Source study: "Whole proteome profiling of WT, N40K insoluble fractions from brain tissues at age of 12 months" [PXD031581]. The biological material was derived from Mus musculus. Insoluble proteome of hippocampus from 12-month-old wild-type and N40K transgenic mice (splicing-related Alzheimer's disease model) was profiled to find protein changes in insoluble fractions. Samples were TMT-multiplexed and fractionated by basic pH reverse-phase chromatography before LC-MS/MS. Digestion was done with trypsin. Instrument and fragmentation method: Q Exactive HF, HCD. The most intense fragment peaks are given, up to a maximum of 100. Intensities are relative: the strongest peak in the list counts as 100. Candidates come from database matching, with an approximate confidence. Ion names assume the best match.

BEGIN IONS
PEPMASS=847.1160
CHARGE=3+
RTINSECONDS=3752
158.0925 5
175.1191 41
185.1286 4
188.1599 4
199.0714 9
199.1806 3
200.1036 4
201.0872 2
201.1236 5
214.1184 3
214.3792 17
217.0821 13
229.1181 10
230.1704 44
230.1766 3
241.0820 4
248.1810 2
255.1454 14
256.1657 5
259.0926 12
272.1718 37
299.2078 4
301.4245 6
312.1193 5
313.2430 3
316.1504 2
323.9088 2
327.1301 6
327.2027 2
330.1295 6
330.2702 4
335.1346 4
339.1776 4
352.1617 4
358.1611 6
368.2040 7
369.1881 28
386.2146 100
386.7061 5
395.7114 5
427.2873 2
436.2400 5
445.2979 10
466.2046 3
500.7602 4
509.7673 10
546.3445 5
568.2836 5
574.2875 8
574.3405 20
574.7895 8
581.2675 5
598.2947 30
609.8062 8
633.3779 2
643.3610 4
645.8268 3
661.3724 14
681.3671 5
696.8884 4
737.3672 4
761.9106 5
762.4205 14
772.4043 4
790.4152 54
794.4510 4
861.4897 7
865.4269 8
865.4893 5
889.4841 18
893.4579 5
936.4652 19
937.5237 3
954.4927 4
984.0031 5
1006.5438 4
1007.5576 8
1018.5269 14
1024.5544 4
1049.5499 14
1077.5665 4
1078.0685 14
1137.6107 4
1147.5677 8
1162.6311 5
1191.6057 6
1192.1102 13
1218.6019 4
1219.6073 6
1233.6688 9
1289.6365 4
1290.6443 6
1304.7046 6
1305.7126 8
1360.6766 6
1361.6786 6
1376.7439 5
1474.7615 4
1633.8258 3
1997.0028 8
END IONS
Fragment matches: 175.1191 y1 | 272.1718 y2 | 386.2146 y3 | 598.2947 y5 | 696.8884 y13 2+ | 445.2979 b2 | 574.3405 b3 | 661.3724 b4 | 790.4152 b5 | 395.7114 b5 2+ | 889.4841 b6 | 1018.5269 b7 | 509.7673 b7 2+ | 1147.5677 b8 | 574.2875 b8 2+ | 1218.6019 b9 | 609.8062 b9 2+ | 1289.6365 b10 | 1360.6766 b11 | 1077.5665 b18 2+ | 158.0925 y1-NH3 | 255.1454 y2-NH3 | 368.2040 y3-H2O | 369.1881 y3-NH3 | 581.2675 y5-NH3 | 737.3672 y6-NH3 | 865.4269 y7-NH3 | 936.4652 y8-NH3 | 1049.5499 y9-NH3 | 1162.6311 y10-NH3 | 1233.6688 y11-NH3 | 1304.7046 y12-NH3 | 1633.8258 y15-NH3 | 427.2873 b2-H2O | 643.3610 b4-H2O | 772.4043 b5-H2O | 386.7061 b5-H2O 2+ | 436.2400 b6-H2O 2+ | 500.7602 b7-H2O 2+ | 330.2702 a1 | 546.3445 a3 | 633.3779 a4 | 762.4205 a5 | 861.4897 a6 | 185.1286 internal AI | 199.0714 internal SE-H2O | 200.1036 internal AQ | 201.0872 internal EA | 201.1236 internal EV-CO | 214.1184 internal AAA | 217.0821 internal SE | 229.1181 internal EV | 241.0820 internal EE-H2O | 256.1657 internal AAI | 259.0926 internal EE | 312.1193 internal EEA-H2O | 316.1504 internal SEV | 327.1301 internal PDN | 327.2027 internal AAAI | 330.1295 internal EEA | 358.1611 internal EVE | 230.1704 tag ion | 574.7895 b8 2+ M+1 | 1290.6443 b10 M+1 | 1305.7126 y12-NH3 M+1 | 1361.6786 b11 M+1
Candidate peptides:
1. [TMT6plex]-KSESEVEEAAAIIAQRPDNPR | 99%
Formula: C104[13C]4H180N31[15N]O38; Calculated monoisotopic mass: 2538.3241 Da; Error: +0.8 ppm; Matched intensity: 80%; Backbone bonds with an ion: 14 of 20; Protein match: Drebrin (Dbn1, Q9QXS6); Residues: 271-291; Taxon: Mus musculus; Precursor neutral mass: 2538.326 Da